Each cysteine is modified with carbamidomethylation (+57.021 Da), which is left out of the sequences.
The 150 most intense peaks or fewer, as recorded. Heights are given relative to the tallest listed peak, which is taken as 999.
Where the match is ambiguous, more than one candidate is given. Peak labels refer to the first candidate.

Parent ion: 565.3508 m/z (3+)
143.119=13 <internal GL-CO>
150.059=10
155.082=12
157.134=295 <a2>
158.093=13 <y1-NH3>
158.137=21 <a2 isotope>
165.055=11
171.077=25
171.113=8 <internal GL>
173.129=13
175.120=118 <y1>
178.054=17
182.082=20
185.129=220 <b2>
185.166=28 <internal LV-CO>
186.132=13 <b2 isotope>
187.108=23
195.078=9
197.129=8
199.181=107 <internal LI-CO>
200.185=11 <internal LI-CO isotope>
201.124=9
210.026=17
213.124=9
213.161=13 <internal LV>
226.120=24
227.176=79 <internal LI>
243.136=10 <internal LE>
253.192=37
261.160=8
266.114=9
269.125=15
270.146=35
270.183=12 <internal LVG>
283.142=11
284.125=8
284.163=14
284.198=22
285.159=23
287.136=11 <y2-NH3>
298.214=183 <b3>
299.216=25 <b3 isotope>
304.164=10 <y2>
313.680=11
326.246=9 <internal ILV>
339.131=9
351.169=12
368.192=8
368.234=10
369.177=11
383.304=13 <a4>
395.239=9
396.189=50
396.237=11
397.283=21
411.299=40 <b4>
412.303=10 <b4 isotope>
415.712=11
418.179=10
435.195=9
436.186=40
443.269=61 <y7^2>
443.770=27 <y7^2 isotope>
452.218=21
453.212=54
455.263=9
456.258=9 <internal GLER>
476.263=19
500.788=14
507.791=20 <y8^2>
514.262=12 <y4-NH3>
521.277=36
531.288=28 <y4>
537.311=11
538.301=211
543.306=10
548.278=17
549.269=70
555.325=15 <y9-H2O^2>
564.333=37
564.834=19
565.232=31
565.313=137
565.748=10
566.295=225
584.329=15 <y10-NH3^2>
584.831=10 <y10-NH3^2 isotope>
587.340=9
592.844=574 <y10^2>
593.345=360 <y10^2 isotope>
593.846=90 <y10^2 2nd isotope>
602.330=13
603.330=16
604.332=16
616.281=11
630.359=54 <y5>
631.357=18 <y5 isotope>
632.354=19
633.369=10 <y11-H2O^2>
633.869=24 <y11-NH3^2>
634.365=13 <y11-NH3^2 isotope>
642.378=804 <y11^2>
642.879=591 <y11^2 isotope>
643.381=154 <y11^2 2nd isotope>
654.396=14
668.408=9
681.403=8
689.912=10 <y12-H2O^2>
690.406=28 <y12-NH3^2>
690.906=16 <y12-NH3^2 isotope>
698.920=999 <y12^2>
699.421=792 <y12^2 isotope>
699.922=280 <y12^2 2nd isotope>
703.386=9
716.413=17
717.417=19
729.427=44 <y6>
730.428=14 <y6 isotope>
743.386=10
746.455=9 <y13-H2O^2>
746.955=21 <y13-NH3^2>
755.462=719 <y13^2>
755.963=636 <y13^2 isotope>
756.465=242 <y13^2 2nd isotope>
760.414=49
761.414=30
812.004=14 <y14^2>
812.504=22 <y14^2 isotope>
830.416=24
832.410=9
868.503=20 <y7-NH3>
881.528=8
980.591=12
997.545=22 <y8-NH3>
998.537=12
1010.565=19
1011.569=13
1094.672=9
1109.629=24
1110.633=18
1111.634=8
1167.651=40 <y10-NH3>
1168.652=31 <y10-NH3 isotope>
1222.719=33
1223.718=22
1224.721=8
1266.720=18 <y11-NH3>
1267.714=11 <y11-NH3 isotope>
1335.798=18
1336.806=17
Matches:
1. ALILVGLERVVNLER	99%
Modified residues: none; Monoisotopic mass: 1693.0250 Da; Mass error: +3.3 ppm; Protein match: Collagen alpha-3(VI) chain (COL6A3, P12111); Protein's organism: Homo sapiens; Neutral mass: 1693.031 Da; Order not fixed by the main ion series: G6-L7, N12-L13

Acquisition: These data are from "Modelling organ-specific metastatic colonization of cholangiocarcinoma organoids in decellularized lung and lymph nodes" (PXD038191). The sample material stems from Homo sapiens. Decellularized scaffolds homogenized, reduced, alkylated, PNGase F and trypsin digested, C18 stage-tip desalted; nanoLC 90 min gradient, Orbitrap Fusion Lumos, HCD data-dependent acquisition, label-free. Experimental condition: material: decellularized lung tissue. Protease: trypsin. Fragmentation by HCD; spectra measured on Orbitrap Fusion Lumos.